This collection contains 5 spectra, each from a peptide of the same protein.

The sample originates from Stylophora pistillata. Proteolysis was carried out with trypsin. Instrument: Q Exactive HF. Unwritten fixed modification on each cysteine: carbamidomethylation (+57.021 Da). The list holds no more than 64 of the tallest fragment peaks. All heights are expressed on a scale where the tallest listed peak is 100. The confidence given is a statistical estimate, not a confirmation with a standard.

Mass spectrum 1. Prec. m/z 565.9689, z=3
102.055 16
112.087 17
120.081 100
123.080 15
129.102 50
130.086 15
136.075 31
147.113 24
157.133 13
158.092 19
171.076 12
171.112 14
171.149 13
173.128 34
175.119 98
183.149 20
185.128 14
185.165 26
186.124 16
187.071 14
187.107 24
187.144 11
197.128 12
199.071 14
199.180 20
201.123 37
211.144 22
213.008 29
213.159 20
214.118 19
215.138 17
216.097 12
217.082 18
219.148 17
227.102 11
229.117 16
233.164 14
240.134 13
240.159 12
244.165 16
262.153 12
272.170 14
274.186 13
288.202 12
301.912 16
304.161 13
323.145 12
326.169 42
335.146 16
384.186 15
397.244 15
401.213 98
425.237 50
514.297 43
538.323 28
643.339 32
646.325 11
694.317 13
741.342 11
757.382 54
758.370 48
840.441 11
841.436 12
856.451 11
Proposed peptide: PLDVISTNVNEIPER
Reliability: 0.99
Fragment matches: 175.119 is y1; 304.161 is y2; 401.213 is y3; 514.297 is y4; 643.339 is y5; 757.382 is y6; 856.451 is y7; 211.144 is b2; 326.169 is b3; 425.237 is b4; 538.323 is b5; 840.441 is b8; 158.092 is y1-NH3; 384.186 is y3-NH3; 183.149 is a2; 397.244 is a4; 102.055 is imm(E); 112.087 is imm(R-NH3)

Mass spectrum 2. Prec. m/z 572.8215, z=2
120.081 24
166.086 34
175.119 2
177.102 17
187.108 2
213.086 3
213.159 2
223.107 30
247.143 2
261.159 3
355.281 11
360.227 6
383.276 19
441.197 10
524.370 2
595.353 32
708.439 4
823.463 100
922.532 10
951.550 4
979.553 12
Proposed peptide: RIIPDIDVGF
Reliability: 0.99
Fragment matches: 166.086 is y1; 223.107 is y2; 383.276 is b3; 595.353 is b5; 708.439 is b6; 823.463 is b7; 922.532 is b8; 979.553 is b9; 355.281 is a3; 213.086 is internal-PD; 441.197 is internal-PDID; 120.081 is imm(F)

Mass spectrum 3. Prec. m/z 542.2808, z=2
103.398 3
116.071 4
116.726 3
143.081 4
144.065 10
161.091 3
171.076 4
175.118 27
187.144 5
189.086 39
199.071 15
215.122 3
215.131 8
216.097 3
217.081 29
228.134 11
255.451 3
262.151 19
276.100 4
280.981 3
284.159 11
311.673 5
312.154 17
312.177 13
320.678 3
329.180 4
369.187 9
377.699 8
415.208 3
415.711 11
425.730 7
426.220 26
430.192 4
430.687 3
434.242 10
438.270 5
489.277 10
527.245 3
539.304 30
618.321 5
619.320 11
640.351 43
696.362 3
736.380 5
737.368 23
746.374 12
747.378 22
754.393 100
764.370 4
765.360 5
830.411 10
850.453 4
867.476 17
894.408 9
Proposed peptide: DTINTINHR
Reliability: 0.99
Fragment matches: 175.118 is y1; 312.177 is y2; 426.220 is y3; 539.304 is y4; 640.351 is y5; 320.678 is y5²⁺; 754.393 is y6; 377.699 is y6²⁺; 867.476 is y7; 434.242 is y7²⁺; 217.081 is b2; 311.673 is y5-H2O²⁺; 736.380 is y6-H2O; 737.368 is y6-NH3; 369.187 is y6-NH3²⁺; 850.453 is y7-NH3; 425.730 is y7-NH3²⁺; 199.071 is b2-H2O; 312.154 is b3-H2O; 527.245 is b5-H2O; 189.086 is a2; 216.097 is internal-NT; 228.134 is internal-IN; 329.180 is internal-TIN

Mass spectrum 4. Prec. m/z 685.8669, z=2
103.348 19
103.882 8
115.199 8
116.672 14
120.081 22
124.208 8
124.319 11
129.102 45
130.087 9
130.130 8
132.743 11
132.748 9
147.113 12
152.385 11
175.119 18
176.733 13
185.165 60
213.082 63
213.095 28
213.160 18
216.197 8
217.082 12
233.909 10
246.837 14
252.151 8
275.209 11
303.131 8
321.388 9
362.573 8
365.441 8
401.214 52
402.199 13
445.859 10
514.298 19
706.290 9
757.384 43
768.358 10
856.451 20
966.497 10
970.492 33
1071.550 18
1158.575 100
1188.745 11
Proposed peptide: VISTNVNEIPER
Reliability: 0.99
Fragment matches: 175.119 is y1; 401.214 is y3; 514.298 is y4; 757.384 is y6; 856.451 is y7; 970.492 is y8; 1071.550 is y9; 1158.575 is y10; 213.160 is b2; 185.165 is a2; 303.131 is internal-STN; 402.199 is internal-STNV

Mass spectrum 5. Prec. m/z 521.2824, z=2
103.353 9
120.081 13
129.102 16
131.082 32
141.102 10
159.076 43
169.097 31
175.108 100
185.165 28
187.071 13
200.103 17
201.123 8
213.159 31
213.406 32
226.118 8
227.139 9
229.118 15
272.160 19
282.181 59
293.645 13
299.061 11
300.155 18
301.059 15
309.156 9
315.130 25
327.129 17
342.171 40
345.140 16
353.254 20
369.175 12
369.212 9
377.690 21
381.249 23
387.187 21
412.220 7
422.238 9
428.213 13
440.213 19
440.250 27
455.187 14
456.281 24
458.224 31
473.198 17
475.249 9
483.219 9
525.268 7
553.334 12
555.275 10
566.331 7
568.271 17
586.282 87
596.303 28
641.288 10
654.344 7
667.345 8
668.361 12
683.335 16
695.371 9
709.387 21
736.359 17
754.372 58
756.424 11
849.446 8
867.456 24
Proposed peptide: SAIDAQPALVG
Reliability: 0.99
Fragment matches: 175.108 is y2; 456.281 is y5; 159.076 is b2; 272.160 is b3; 387.187 is b4; 458.224 is b5; 586.282 is b6; 683.335 is b7; 754.372 is b8; 867.456 is b9; 369.175 is b4-H2O; 440.213 is b5-H2O; 568.271 is b6-H2O; 736.359 is b8-H2O; 849.446 is b9-H2O; 131.082 is a2; 141.102 is internal-PA-CO; 169.097 is internal-PA; 185.165 is internal-LV-CO; 187.071 is internal-DA; 200.103 is internal-AQ; 201.123 is internal-ID-CO; 213.159 is internal-LV; 226.118 is internal-QP; 229.118 is internal-ID; 282.181 is internal-PAL; 300.155 is internal-AID; 315.130 is internal-DAQ; 381.249 is internal-PALV; 428.213 is internal-IDAQ

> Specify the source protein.
Hemicentin-1 (HMCN1, A0A2B4SKM3).